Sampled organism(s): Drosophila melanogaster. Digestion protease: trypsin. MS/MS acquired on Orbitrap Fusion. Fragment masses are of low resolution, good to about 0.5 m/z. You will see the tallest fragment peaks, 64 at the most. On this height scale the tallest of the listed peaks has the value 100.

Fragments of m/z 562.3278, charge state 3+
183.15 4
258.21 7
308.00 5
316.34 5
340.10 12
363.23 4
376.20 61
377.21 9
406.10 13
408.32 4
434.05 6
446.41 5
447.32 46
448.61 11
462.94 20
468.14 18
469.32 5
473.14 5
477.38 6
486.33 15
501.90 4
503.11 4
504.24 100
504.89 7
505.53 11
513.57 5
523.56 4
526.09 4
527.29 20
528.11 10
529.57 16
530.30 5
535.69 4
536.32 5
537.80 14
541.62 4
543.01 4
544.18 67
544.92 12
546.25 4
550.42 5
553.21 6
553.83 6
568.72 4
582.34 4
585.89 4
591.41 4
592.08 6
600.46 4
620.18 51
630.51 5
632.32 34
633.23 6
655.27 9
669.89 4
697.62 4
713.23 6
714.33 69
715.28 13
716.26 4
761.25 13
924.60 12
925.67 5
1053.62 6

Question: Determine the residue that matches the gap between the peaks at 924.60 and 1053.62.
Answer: A residue mass of 129.04, that of glutamate (E), matches the observed gap of 129.02.

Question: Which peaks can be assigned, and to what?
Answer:
376.20 y1
447.32 y2
504.24 y3
632.32 y4
761.25 y5
486.33 y7 2+
550.42 y8 2+
714.33 b4
406.10 b5 2+
924.60 b6
462.94 b6 2+
1053.62 b7
527.29 b7 2+
591.41 b8 2+
620.18 b9 2+
655.27 b10 2+
377.21 y1 isotope
633.23 y4 isotope
715.28 b4 isotope
925.67 b6 isotope

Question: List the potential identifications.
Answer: (tmt)-LENQPLEQGAK(tmt)
Conf.: very high, 99%

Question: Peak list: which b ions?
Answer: b4, b5, b6, b7, b8, b9 and b10.

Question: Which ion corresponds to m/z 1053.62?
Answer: The peak at m/z 1053.62 is assigned to b7, which represents the first 7 residues (LENQPLE), charge 1+.

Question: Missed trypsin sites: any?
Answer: Missed sites: 0.